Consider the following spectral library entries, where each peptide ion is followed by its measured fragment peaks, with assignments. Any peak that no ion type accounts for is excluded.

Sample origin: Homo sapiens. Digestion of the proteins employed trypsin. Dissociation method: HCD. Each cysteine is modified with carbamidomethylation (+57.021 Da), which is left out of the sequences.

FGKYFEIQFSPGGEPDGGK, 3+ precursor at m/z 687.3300
101.071	21	imm(Q)
102.055	14	imm(E)
120.081	100	imm(F)
129.102	94	y1-H2O
130.086	23	y1-NH3
136.076	57	imm(Y)
147.113	23	y1
155.080	11	internal PG
157.097	7	internal SP-CO
185.092	9	internal SP
186.124	12	y2-H2O
207.113	7	internal FS-CO
213.086	11	internal PD
215.139	8	internal EI-CO
235.108	6	internal FS
242.150	14	internal IQ
243.134	6	internal EI
261.156	25	y3
283.143	10	internal YF-CO
311.138	6	internal YF
341.145	11	internal PGGE
407.190	22	y9²⁺
440.183	6	internal YFE
455.227	10	y5-H2O
473.235	50	y5
553.226	7	internal PGGEPD
643.322	6	b5
659.297	7	y7
716.321	23	y8
755.338	6	b6-NH3
772.363	13	b6
813.371	41	y9
885.450	8	b7
900.404	10	y10
Assignment confidence: 99%

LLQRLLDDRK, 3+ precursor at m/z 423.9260
129.104	2	y1-H2O
130.087	1	y1-NH3
147.114	2	y1
199.180	23	a2
227.175	5	b2
303.213	4	y2
386.229	1	y9³⁺
386.567	1	y9³⁺+i
398.249	1	internal LQR
418.241	10	y3
511.336	2	b4
513.293	4	y8-H2O²⁺
513.789	13	y8-NH3²⁺
522.301	73	y8²⁺
533.267	9	y4
570.333	8	y9-NH3²⁺
578.843	100	y9²⁺
624.417	2	b5
646.349	4	y5
759.434	3	y6
Assignment confidence: 99%

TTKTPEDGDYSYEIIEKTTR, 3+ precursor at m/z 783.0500
102.056	22	imm(E)
136.076	100	imm(Y)
175.120	49	y1
203.103	15	b2
331.198	7	b3
342.130	19	internal PED
377.214	20	y3
432.246	28	b4
505.308	35	y4
514.177	27	internal PEDGD
634.353	46	y5
747.435	56	y6
860.525	40	y7
909.915	7	y15²⁺
949.436	7	y16-H2O²⁺
958.445	29	y16²⁺
989.557	33	y8
1152.629	23	y9
1239.670	29	y10
1402.708	14	y11
Assignment confidence: 99%